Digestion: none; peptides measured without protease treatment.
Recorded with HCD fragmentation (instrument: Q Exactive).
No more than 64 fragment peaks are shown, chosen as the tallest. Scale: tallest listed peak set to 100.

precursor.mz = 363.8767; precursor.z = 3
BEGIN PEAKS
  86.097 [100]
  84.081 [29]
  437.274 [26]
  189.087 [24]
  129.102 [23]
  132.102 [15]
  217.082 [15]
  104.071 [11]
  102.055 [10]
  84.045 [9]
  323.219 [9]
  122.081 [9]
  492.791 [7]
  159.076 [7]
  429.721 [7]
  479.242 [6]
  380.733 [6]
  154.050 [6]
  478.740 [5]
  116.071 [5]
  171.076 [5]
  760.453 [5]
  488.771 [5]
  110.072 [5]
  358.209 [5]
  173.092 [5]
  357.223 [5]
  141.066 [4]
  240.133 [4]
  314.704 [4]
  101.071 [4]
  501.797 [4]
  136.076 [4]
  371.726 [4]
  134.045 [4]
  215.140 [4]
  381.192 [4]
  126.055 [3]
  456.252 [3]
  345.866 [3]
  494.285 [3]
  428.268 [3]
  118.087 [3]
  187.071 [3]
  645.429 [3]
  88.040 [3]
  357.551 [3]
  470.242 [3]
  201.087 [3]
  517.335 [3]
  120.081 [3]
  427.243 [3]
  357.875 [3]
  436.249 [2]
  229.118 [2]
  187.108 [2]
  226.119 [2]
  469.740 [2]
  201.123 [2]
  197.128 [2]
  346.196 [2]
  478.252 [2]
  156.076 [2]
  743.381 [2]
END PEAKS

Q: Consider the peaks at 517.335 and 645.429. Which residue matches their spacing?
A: The peaks are 128.094 apart, matching lysine (K) with residue mass 128.095.

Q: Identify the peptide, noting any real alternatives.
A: SELDKKEKI
Chance of being right: 99%

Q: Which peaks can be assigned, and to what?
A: 132.102 y1, 517.335 y4, 645.429 y5, 323.219 y5++, 760.453 y6, 380.733 y6++, 437.274 y7++, 501.797 y8++, 217.082 b2, 314.704 y5-NH3++, 371.726 y6-H2O++, 428.268 y7-H2O++, 492.791 y8-H2O++, 189.087 a2, 357.875 precursor-H2O+++, 201.123 int. LD-CO, 229.118 int. LD, 84.045 imm(E-H2O), 84.081 imm(K-NH3), 86.097 imm(L/I), 88.040 imm(D), 102.055 imm(E)

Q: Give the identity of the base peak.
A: Peak at m/z 86.097, assigned imm(L/I): the immonium ion of leucine or isoleucine.

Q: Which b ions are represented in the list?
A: b2.

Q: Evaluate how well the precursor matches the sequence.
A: The mass error is +0.5 ppm, as the calculated m/z is 363.8765.

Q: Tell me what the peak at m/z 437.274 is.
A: That peak, m/z 437.274, is y7++: the last 7 residues (LDKKEKI), charge 2+.